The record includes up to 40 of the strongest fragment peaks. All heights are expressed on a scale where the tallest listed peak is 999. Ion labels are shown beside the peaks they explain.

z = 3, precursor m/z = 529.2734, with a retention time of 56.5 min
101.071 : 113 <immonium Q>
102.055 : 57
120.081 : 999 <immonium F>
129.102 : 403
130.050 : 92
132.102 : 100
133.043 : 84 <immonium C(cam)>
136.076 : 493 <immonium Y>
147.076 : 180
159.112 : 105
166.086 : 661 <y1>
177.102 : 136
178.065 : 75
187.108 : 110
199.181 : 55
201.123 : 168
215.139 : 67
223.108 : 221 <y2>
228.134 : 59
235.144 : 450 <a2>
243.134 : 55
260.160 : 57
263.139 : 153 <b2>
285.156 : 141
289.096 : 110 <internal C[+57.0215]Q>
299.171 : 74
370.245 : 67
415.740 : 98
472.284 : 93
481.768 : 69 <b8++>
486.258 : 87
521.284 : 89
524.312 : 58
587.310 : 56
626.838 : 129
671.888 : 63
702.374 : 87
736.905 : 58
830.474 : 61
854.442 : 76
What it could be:
* YVDKNTKIIC[+57.0215]QGF (90%)
Modified residues: carbamidomethylation on C10; Calculated mass: 1584.7970 Da; Mass error: +0.9 ppm; Bonds covered: 4 of 12; Protein's organism: Homo sapiens; Residues whose order the peaks leave open: Y1-V2, D3-I8, I9-Q11

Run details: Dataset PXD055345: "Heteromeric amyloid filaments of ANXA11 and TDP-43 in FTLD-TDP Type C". Species: Homo sapiens. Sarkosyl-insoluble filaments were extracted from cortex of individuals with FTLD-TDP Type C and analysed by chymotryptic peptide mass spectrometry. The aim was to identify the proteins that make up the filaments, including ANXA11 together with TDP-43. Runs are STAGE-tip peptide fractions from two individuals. Sample details: material: prefrontal cortex, sarkosyl-insoluble filament extract; clinical group: FTLD-TDP type C; extract: sarkosyl-insoluble, chymotrypsin digest; fraction: 1. Proteolytic enzyme: chymotrypsin. Spectra were recorded on Q Exactive Plus using HCD fragmentation.